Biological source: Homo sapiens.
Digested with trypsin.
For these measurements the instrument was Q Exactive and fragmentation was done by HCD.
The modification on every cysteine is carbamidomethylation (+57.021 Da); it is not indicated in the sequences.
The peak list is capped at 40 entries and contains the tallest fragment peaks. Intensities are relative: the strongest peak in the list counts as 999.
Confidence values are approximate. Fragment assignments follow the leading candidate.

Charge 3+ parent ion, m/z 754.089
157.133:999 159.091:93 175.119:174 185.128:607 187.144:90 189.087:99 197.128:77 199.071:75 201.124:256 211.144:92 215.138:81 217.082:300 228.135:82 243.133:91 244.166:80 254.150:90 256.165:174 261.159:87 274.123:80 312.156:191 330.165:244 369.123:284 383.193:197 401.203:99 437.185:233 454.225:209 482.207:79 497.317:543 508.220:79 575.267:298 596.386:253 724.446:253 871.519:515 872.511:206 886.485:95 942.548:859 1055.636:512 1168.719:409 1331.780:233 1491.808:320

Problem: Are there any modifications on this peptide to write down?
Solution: No modification to report.

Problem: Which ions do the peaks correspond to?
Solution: 244.166 (y2 +PK), 497.317 (y4 +PR), 596.386 (y5 +V), 724.446 (y6 +Q), 871.519 (y7 +F), 942.548 (y8 +A), 1055.636 (y9 +I), 1168.719 (y10 +L), 1331.780 (y11 +Y), 1491.808 (y12 +C), 185.128 (b2 +AL), 401.203 (b4 +SE), 254.150 (b3-H2O), 383.193 (b4-H2O), 157.133 (a2), 189.087 (internal SE-CO), 197.128 (internal VP), 199.071 (internal SE-H2O), 201.124 (internal LS), 215.138 (internal EL-CO), 217.082 (internal SE), 228.135 (internal QV), 243.133 (internal EL), 256.165 (internal LAA), 274.123 (internal LC), 312.156 (internal LSE-H2O), 330.165 (internal LSE), 437.185 (internal LCY), 508.220 (internal ALCY)

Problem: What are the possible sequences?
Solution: ALSELAALCYLIAFQVPRPK
Certainty: almost certain

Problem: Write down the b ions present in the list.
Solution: b2 and b4.

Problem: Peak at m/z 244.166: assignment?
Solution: m/z 244.166, ion y2, the last 2 residues (PK), charge 1+.

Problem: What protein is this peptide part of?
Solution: RanBP2-like and GRIP domain-containing protein 3 (RGPD3, A6NKT7), residues 312 to 331; number of other genes with the same peptide: 4.